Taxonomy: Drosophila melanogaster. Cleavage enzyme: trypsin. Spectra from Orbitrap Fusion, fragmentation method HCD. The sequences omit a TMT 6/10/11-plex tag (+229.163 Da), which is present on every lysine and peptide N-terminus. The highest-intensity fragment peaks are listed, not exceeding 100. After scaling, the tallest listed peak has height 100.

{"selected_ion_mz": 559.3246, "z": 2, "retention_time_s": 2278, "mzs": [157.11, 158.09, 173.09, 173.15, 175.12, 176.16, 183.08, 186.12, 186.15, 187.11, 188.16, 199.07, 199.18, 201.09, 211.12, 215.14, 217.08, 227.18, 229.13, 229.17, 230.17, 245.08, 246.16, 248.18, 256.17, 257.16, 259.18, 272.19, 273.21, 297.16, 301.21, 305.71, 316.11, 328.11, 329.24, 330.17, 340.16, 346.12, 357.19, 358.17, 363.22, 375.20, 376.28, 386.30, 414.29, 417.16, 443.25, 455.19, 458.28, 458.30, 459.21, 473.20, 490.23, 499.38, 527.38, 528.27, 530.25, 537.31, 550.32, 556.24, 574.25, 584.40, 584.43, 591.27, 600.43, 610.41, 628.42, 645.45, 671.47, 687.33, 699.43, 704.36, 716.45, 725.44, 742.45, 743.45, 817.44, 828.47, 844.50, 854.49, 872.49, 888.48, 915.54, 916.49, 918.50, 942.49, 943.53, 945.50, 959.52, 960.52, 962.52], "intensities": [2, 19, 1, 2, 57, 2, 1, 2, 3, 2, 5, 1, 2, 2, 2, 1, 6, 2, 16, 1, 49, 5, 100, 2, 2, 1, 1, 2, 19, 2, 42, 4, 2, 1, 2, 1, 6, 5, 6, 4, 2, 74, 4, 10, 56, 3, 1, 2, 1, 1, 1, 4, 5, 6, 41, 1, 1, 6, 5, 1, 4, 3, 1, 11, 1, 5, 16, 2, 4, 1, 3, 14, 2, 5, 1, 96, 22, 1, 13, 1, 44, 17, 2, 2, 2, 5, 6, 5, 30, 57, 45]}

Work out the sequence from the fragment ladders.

Converting the precursor at m/z 559.3246 (2+) to neutral mass gives 1116.635 Da.

For the y series, read from the C-terminus and start from water plus a proton (19.018):
y1 175.12: +156.10 = R
y2 246.16: +71.04 = A
y3 375.20: +129.04 = E
y4 490.23: +115.03 = D
y5 591.27: +101.04 = T
y6 704.36: +113.09 = L/I
y7 817.44: +113.08 = L/I
From the final y ion to the full peptide (MH+): 300.20 = A with the terminal +229.16

b ions, from the N-terminus, starting at a proton (1.007):
b1 301.21: +300.20 = A with the terminal +229.16
b2 414.29: +113.08 = L/I
b3 527.38: +113.09 = L/I
b4 628.42: +101.04 = T
b5 743.45: +115.03 = D
b6 872.49: +129.04 = E
b7 943.53: +71.04 = A
Last b ion to MH+ minus water: 156.10 = R

ALITDEAR, calculated mass 1116.634 Da, is the peptide that was matched. Telling L from I takes more than these masses.

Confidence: confident
Annotation: 157.11 y1-18, 158.09 y1-17, 173.09 EA-28 internal, 175.12 y1, 183.08 EA-18 internal, 199.07 TD-18 internal, 199.18 LI-28 internal, 201.09 EA internal, 215.14 IT internal, 217.08 TD internal, 227.18 LI internal, 229.13 y2-17, 230.17 intact tag, 245.08 DE internal, 246.16 y2, 273.21 a1, 301.21 b1, 316.11 DEA internal, 328.11 TDE-18 internal, 330.17 ITD internal, 346.12 TDE internal, 357.19 y3-18, 358.17 y3-17, 375.20 y3, 386.30 a2, 414.29 b2, 417.16 TDEA internal, 443.25 LITD internal, 459.21 ITDE internal, 473.20 y4-17, 490.23 y4, 499.38 a3, 527.38 b3, 550.32 precursor-18^2, 574.25 y5-17, 591.27 y5, 600.43 a4, 610.41 b4-18, 628.42 b4, 687.33 y6-17, 704.36 y6, 725.44 b5-18, 743.45 b5, 817.44 y7, 844.50 a6, 854.49 b6-18, 872.49 b6, 915.54 a7, 943.53 b7